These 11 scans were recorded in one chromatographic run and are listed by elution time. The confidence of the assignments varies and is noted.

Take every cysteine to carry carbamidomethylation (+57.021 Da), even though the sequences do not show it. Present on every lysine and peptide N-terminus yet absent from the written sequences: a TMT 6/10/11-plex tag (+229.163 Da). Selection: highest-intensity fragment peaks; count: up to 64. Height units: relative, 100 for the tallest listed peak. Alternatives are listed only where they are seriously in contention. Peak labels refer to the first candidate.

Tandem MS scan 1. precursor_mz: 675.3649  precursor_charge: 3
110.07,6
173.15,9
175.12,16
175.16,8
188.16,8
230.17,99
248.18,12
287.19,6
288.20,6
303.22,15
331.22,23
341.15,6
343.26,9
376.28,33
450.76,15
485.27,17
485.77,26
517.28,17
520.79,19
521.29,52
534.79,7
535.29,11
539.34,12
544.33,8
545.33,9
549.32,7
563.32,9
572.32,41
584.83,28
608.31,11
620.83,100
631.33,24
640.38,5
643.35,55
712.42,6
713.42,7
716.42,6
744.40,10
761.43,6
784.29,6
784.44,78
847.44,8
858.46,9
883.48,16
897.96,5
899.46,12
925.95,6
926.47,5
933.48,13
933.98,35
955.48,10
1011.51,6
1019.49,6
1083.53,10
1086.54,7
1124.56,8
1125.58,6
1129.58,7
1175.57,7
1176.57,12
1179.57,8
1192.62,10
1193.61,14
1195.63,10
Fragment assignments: 376.28 y1 +K; 539.34 y2 +Y; 784.44 y5 +GST; 899.46 y6 +N[Deamidated]; 847.44 y13 2+; 331.22 b1 +T; 517.28 b3 +GE; 631.33 b4 +N; 450.76 b6 2+ +LR; 563.32 b8 2+ +PQ; 620.83 b9 2+ +N[Deamidated]; 883.48 b6-NH3; 303.22 a1; 341.15 int(PQN[Deamidated]); 230.17 tag ion
Putative IDs:
1) TGENLRPQN[Deamidated]GSTYK (confidence 99%)
Measured neutral mass: 2023.073 Da

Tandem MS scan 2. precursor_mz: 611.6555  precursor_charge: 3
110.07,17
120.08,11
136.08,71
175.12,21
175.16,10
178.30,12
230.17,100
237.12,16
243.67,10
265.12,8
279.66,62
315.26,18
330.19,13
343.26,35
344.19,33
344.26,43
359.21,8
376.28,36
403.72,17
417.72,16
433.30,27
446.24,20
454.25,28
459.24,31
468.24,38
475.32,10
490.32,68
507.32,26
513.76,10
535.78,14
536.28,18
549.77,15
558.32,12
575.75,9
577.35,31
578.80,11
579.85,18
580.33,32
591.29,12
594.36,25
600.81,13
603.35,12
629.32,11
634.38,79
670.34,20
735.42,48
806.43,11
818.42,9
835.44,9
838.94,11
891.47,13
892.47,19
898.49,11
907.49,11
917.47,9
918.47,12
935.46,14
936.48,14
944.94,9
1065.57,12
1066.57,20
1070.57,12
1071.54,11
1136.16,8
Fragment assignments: 376.28 y1 +K; 433.30 y2 +G; 490.32 y3 +G; 577.35 y4 +S; 634.38 y5 +G; 735.42 y6 +T; 898.49 y7 +Y; 558.32 b3 +RGD; 279.66 b3 2+; 344.19 b4 2+ +E; 417.72 b5 2+ +F; 468.24 b6 2+ +T; 549.77 b7 2+ +Y; 359.21 y6-H2O 2+; 629.32 y10-H2O 2+; 670.34 b4-NH3; 917.47 b6-H2O; 459.24 b6-H2O 2+; 591.29 b8-H2O 2+; 237.12 int(TY-CO); 265.12 int(TY); 120.08 F immonium; 136.08 Y immonium; 230.17 tag ion
Putative IDs:
1) RGDEFTYTGSGGK (confidence 99%)
Measured neutral mass: 1831.945 Da

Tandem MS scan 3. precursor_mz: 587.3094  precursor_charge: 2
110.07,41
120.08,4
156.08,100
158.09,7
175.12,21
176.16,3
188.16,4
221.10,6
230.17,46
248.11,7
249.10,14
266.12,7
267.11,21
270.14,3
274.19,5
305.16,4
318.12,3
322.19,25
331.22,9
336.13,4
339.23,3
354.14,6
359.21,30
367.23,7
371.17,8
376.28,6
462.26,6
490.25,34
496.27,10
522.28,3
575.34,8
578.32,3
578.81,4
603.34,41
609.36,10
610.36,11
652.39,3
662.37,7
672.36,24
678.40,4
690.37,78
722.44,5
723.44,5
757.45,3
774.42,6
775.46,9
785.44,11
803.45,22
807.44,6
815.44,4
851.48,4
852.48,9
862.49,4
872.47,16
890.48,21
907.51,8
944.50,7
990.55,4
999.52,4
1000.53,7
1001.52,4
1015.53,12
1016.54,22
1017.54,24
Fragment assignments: 156.08 y1 +H; 371.17 y3 +SQ; 359.21 b1 +E; 490.25 b2 +M; 603.34 b3 +L; 690.37 b4 +S; 803.45 b5 +I; 890.48 b6 +S; 266.12 y2-H2O; 267.11 y2-NH3; 354.14 y3-NH3; 672.36 b4-H2O; 785.44 b5-H2O; 872.47 b6-H2O; 1000.53 b7-H2O; 1001.52 b7-NH3; 331.22 a1; 462.26 a2; 575.34 a3; 662.37 a4; 775.46 a5; 862.49 a6; 110.07 H immonium; 230.17 tag ion
Putative IDs:
1) EMLSISQH (confidence 99%)
Measured neutral mass: 1172.604 Da

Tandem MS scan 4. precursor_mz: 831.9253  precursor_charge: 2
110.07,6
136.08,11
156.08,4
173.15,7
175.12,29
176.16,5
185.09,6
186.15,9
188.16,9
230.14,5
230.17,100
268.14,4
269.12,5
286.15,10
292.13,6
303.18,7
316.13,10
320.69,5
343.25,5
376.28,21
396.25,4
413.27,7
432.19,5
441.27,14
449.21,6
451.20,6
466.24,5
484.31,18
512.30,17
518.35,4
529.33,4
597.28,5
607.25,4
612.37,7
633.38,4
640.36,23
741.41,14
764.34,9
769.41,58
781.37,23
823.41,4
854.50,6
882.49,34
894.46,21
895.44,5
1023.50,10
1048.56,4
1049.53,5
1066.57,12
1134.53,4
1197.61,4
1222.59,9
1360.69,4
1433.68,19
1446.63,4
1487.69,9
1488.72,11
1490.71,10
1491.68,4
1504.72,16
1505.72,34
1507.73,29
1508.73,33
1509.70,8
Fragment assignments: 175.12 y1 +R; 303.18 y2 +Q; 466.24 y3 +Y; 597.28 y4 +M; 781.37 y6 +PS; 894.46 y7 +L; 1023.50 y8 +E; 1222.59 y10 +AQ; 441.27 b2 +PN; 512.30 b3 +A; 640.36 b4 +Q; 769.41 b5 +E; 882.49 b6 +L; 1066.57 b8 +PS; 1197.61 b9 +M; 1360.69 b10 +Y; 1488.72 b11 +Q; 286.15 y2-NH3; 449.21 y3-NH3; 764.34 y6-NH3; 1134.53 y9-NH3; 1048.56 b8-H2O; 1049.53 b8-NH3; 413.27 a2; 484.31 a3; 612.37 a4; 741.41 a5; 854.50 a6; 823.41 p-NH3 2+; 185.09 int(PS); 292.13 int(YQ); 316.13 int(PSM); 607.25 int(PSMYQ); 136.08 Y immonium; 230.17 tag ion
Putative IDs:
1) PNAQELPSMYQR (confidence 99%)
Measured neutral mass: 1661.836 Da

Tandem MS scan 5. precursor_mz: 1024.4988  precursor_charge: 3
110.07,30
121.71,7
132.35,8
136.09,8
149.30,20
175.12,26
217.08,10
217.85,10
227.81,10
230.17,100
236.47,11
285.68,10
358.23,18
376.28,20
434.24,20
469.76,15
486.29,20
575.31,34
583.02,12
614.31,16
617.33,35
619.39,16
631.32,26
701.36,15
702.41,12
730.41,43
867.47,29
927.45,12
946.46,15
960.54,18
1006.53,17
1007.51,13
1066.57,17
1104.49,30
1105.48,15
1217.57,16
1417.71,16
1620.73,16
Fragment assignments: 175.12 y1 +R; 631.32 y7; 1104.49 y11; 1217.57 y12 +L; 1417.71 y14 +SL; 358.23 b1 +Q; 486.29 b2 +Q; 617.33 b3 +M; 730.41 b4 +L; 867.47 b5 +H; 434.24 b5 2+; 469.76 b6 2+ +A; 1066.57 b7 +Q; 927.45 b14 2+; 575.31 b8-H2O 2+; 110.07 H immonium; 230.17 tag ion
Putative IDs:
1) QQMLHAQTFHSDSLLSQEEAAAAGDR isolated at M+1 (confidence 90%)
Measured neutral mass: 3070.475 Da (M+1 peak)

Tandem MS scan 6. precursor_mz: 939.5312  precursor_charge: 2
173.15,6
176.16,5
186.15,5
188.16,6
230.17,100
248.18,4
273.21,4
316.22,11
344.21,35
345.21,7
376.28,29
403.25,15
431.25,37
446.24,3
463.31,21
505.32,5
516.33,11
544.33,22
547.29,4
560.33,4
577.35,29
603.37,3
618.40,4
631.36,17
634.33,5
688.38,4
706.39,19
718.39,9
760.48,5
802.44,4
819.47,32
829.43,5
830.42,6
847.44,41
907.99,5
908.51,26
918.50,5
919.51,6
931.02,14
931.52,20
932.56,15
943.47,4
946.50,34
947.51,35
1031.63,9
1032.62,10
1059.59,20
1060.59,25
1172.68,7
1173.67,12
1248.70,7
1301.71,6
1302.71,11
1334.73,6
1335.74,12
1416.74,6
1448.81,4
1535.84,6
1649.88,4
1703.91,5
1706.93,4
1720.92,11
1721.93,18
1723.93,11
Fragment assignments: 376.28 y1 +K; 463.31 y2 +S; 577.35 y3 +N; 706.39 y4 +E; 932.56 y6 +IL; 1031.63 y7 +V; 1334.73 y10 +SSE; 344.21 b1 +N; 431.25 b2 +S; 544.33 b3 +L; 631.36 b4 +S; 718.39 b5 +S; 847.44 b6 +E; 946.50 b7 +V; 1059.59 b8 +I; 1172.68 b9 +L; 1301.71 b10 +E; 560.33 y3-NH3; 688.38 y4-H2O; 829.43 b6-H2O; 316.22 a1; 403.25 a2; 516.33 a3; 931.02 p-NH3 2+; 230.17 tag ion; 931.52 p-NH3 2+ 13C; 947.51 b7 13C; 1032.62 y7 13C; 1060.59 b8 13C
Putative IDs:
1) NSLSSEVILENSK (confidence 99%)
Measured neutral mass: 1877.048 Da

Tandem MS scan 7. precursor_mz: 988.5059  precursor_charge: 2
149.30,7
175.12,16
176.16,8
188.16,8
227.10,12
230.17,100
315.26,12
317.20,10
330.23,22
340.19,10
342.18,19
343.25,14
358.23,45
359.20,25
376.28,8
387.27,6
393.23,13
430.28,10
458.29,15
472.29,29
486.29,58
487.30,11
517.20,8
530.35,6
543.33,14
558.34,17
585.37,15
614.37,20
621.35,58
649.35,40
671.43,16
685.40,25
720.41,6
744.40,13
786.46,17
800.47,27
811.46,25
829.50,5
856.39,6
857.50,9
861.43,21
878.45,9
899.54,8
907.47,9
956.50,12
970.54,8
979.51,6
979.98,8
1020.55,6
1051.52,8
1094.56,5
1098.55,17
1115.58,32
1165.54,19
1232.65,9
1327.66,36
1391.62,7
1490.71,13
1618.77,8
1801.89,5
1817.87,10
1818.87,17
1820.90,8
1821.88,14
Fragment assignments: 175.12 y1 +R; 359.20 y3 +PS; 585.37 y5 +IL; 811.46 y7 +PE; 1115.58 y9 +W[Trp->Kynurenin]N; 1327.66 y11 +PD; 1490.71 y12 +Y; 1618.77 y13 +Q; 358.23 b1 +Q; 486.29 b2 +Q; 649.35 b3 +Y; 861.43 b5 +PD; 1165.54 b7 +W[Trp->Kynurenin]N; 1801.89 b13; 342.18 y3-NH3; 1098.55 y9-NH3; 330.23 a1; 458.29 a2; 621.35 a3; 227.10 int(PE); 340.19 int(PEI); 517.20 int(PDW[Trp->Kynurenin]N); 230.17 tag ion
Putative IDs:
1) QQYPDW[Trp->Kynurenin]NPEILPSR (confidence 90%)
Measured neutral mass: 1974.997 Da

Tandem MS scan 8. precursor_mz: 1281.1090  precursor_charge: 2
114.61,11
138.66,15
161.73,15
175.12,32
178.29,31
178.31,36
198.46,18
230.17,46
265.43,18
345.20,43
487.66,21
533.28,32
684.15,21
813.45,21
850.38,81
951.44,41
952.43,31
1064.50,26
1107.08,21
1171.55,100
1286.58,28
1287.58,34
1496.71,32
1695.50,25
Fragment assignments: 175.12 y1 +R; 1171.55 y10; 1286.58 y11 +N[Deamidated]; 1496.71 y13 +PL; 345.20 b1 +D; 533.28 b3 +TS; 850.38 b6 +AMD; 951.44 b7 +T; 1064.50 b8 +L; 230.17 tag ion; 1287.58 y11 13C
Putative IDs:
1) DTSAMDTLPLN[Deamidated]GNFNNSYSLR isolated at M+1 (confidence 75%)
Measured neutral mass: 2560.203 Da (M+1 peak)

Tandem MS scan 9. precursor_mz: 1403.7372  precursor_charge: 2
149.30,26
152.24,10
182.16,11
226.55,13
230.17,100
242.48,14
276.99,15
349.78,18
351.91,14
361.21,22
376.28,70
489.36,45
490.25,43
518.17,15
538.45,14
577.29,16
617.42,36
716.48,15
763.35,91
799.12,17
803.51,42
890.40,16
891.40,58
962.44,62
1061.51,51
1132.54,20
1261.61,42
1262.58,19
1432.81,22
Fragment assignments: 376.28 y1 +K; 489.36 y2 +L; 617.42 y3 +Q; 716.48 y4 +V; 803.51 y5 +S; 361.21 b1 +M; 490.25 b2 +E; 577.29 b3 +S; 763.35 b5 +AD; 891.40 b6 +Q; 962.44 b7 +A; 1061.51 b8 +V; 1132.54 b9 +A; 230.17 tag ion
Putative IDs:
1) MESADQAVAELNGTQVESVQLK isolated at M+1 (confidence 95%)
Measured neutral mass: 2805.460 Da (M+1 peak)

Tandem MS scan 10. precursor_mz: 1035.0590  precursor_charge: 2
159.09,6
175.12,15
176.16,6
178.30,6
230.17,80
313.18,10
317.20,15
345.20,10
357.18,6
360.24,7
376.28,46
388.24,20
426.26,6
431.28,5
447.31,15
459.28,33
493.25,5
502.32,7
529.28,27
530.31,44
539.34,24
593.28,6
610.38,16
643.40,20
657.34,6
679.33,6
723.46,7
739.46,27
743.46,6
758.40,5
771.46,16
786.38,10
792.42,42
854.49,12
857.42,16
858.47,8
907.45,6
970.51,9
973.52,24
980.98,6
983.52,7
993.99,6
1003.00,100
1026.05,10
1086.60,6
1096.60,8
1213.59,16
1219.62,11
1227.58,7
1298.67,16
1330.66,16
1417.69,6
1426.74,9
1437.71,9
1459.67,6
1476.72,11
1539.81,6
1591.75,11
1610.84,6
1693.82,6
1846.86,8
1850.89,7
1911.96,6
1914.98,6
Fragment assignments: 376.28 y1 +K; 539.34 y2 +Y; 739.46 y4 +SL; 854.49 y5 +D; 983.52 y6 +E; 1096.60 y7 +L; 1298.67 y9 +SD; 1426.74 y10 +Q; 1539.81 y11 +L; 1610.84 y12 +A; 317.20 b1 +S; 388.24 b2 +A; 459.28 b3 +A; 530.31 b4 +A; 643.40 b5 +L; 771.46 b6 +Q; 858.47 b7 +S; 973.52 b8 +D; 1086.60 b9 +L; 1330.66 b11 +ED; 1417.69 b12 +S; 1693.82 b14 +LY; 360.24 a2; 431.28 a3; 502.32 a4; 743.46 a6; 1026.05 p-H2O 2+; 230.17 tag ion
Putative IDs:
1) SAAALQSDLEDSLYK (confidence 99%)
Measured neutral mass: 2068.103 Da

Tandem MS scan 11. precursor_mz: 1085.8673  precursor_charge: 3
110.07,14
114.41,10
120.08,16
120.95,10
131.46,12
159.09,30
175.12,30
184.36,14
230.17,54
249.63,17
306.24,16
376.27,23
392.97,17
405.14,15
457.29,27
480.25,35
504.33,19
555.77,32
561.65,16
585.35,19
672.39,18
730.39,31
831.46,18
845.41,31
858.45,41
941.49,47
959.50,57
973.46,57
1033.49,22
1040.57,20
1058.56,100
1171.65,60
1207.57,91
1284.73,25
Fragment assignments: 175.12 y1 +R; 730.39 y6; 845.41 y7 +D; 973.46 y8 +Q; 555.77 y9 2+ +H; 1207.57 y10 +P; 457.29 b2 +NL; 585.35 b3 +Q; 672.39 b4 +S; 858.45 b6 +AD; 959.50 b7 +T; 1058.56 b8 +V; 1171.65 b9 +I; 1284.73 b10 +I; 941.49 b7-H2O; 1040.57 b8-H2O; 110.07 H immonium; 120.08 F immonium; 159.09 W immonium; 230.17 tag ion
Putative IDs:
1) NLQSADTVIIFDSDWNPHQDLQAQDR (confidence 99%)
Measured neutral mass: 3254.580 Da

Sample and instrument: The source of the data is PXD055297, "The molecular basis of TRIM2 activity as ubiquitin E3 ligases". The study's record names Homo sapiens and Mus musculus. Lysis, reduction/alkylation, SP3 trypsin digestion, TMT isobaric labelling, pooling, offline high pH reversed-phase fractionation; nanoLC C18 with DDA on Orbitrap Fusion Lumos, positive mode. The sample: method: TMT isobaric labelling, high pH reversed-phase fractionation, nanoLC-MS/MS DDA; fraction: fraction 10. The peptides result from digestion with trypsin. Precursors were fragmented using HCD.